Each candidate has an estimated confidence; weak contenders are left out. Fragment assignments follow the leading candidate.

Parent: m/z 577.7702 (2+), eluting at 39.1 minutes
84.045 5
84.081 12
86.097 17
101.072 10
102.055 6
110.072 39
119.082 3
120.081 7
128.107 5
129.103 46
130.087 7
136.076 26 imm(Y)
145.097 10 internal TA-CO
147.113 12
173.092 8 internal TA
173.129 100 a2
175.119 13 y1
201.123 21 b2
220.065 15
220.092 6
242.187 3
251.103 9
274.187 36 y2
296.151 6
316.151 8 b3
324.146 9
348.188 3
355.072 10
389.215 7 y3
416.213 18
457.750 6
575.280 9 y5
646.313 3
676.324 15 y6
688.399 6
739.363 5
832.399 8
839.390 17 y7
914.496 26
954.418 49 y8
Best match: TVDYTADDVR (prob. 99%)
PTMs: none
Molecular formula: C48H75N13O20
Theoretical neutral mass: 1153.5251 Da
Bonds covered: 7 of 9
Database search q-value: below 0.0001
Neutral mass: 1153.526 Da
Residues whose order the peaks leave open: T1-V2, A6-D7

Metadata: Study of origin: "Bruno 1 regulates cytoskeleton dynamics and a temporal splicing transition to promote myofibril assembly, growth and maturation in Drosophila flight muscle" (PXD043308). Organism(s): Drosophila melanogaster. Cleaved with trypsin. Measured on Q Exactive HF (HCD).